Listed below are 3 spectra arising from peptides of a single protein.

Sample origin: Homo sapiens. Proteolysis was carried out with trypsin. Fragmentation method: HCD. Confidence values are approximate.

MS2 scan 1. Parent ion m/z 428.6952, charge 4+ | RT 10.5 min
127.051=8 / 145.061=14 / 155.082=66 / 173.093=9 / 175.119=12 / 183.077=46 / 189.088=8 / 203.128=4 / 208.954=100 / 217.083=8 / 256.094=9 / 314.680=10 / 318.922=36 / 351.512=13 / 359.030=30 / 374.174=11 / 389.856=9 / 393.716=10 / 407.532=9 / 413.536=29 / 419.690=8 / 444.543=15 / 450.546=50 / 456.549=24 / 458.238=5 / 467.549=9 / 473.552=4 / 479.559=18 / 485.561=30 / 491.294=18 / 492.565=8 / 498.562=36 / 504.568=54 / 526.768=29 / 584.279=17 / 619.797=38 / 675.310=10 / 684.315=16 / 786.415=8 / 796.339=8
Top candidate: EAGSEADHEGTHSTKR
P(correct): 99%
Explained peaks:
127.051=8 <int(GS-H2O)> / 145.061=14 <int(GS)> / 155.082=66 <?> / 173.093=9 <a2> / 175.119=12 <y1> / 183.077=46 <b2-H2O> / 189.088=8 <int(ST)> / 203.128=4 <?> / 208.954=100 <?> / 217.083=8 <int(SE)> / 256.094=9 <?> / 314.680=10 <y5^2+> / 318.922=36 <?> / 351.512=13 <y9^3+> / 359.030=30 <?> / 374.174=11 <?> / 389.856=9 <y10^3+> / 393.716=10 <y7^2+> / 407.532=9 <?> / 413.536=29 <y11^3+> / 419.690=8 <?> / 444.543=15 <?> / 450.546=50 <?> / 456.549=24 <y12^3+> / 458.238=5 <y8^2+> / 467.549=9 <?> / 473.552=4 <?> / 479.559=18 <?> / 485.561=30 <y13^3+> / 491.294=18 <y4> / 492.565=8 <?> / 498.562=36 <?> / 504.568=54 <y14^3+> / 526.768=29 <y9^2+> / 584.279=17 <y10^2+> / 619.797=38 <y11^2+> / 675.310=10 <y12-H2O^2+> / 684.315=16 <y12^2+> / 786.415=8 <y7> / 796.339=8 <?>

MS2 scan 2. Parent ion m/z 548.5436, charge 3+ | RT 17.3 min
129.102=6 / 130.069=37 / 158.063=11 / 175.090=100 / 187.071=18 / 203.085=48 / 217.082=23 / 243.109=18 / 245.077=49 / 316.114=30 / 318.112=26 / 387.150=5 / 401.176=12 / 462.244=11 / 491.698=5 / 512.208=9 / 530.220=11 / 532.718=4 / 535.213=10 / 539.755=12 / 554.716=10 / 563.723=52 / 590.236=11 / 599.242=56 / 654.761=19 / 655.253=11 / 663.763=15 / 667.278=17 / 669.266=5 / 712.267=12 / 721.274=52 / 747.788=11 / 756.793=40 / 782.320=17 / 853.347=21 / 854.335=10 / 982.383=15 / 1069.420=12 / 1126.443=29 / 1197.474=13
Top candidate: MADEAGSEADHEGTHS
P(correct): 99%
Explained peaks:
129.102=6 <?> / 130.069=37 <?> / 158.063=11 <?> / 175.090=100 <a2> / 187.071=18 <int(AD)> / 203.085=48 <b2> / 217.082=23 <int(SE)> / 243.109=18 <y2> / 245.077=49 <int(DE)> / 316.114=30 <int(ADE)> / 318.112=26 <b3> / 387.150=5 <int(ADEA)> / 401.176=12 <y4> / 462.244=11 <?> / 491.698=5 <y9^2+> / 512.208=9 <y5-H2O> / 530.220=11 <y5> / 532.718=4 <?> / 535.213=10 <y10^2+> / 539.755=12 <?> / 554.716=10 <y11-H2O^2+> / 563.723=52 <y11^2+> / 590.236=11 <y12-H2O^2+> / 599.242=56 <y12^2+> / 654.761=19 <y13-H2O^2+> / 655.253=11 <?> / 663.763=15 <y13^2+> / 667.278=17 <y6> / 669.266=5 <?> / 712.267=12 <y14-H2O^2+> / 721.274=52 <y14^2+> / 747.788=11 <y15-H2O^2+> / 756.793=40 <y15^2+> / 782.320=17 <?> / 853.347=21 <y8> / 854.335=10 <?> / 982.383=15 <y9> / 1069.420=12 <y10> / 1126.443=29 <y11> / 1197.474=13 <y12>

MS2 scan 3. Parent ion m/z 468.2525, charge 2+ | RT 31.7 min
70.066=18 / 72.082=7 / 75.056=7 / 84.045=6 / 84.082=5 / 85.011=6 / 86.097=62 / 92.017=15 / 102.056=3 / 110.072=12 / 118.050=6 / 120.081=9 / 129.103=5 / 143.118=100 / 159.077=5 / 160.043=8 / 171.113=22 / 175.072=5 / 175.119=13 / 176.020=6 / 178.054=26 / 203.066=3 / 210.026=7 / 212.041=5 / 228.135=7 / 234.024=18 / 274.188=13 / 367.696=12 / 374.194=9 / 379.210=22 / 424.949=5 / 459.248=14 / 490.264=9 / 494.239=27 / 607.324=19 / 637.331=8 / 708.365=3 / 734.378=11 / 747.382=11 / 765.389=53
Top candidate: GIGTLDGFR
P(correct): 99%
Explained peaks:
70.066=18 <?> / 72.082=7 <?> / 75.056=7 <?> / 84.045=6 <?> / 84.082=5 <?> / 85.011=6 <?> / 86.097=62 <L/I immonium> / 92.017=15 <?> / 102.056=3 <?> / 110.072=12 <?> / 118.050=6 <?> / 120.081=9 <F immonium> / 129.103=5 <?> / 143.118=100 <a2> / 159.077=5 <int(GT)> / 160.043=8 <?> / 171.113=22 <b2> / 175.072=5 <?> / 175.119=13 <y1> / 176.020=6 <?> / 178.054=26 <?> / 203.066=3 <?> / 210.026=7 <?> / 212.041=5 <?> / 228.135=7 <b3> / 234.024=18 <?> / 274.188=13 <?> / 367.696=12 <?> / 374.194=9 <y7-H2O^2+> / 379.210=22 <y3> / 424.949=5 <?> / 459.248=14 <prec-H2O^2+> / 490.264=9 <?> / 494.239=27 <y4> / 607.324=19 <y5> / 637.331=8 <?> / 708.365=3 <y6> / 734.378=11 <?> / 747.382=11 <y7-H2O> / 765.389=53 <y7>

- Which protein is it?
  Fibrinogen alpha chain (FGA, P02671).

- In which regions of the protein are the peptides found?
  GIGTLDGFR (502-510), MADEAGSEADHEGTHS (603-618), EAGSEADHEGTHSTKR (606-621).

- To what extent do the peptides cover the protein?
  Coverage 3% (28/866 residues).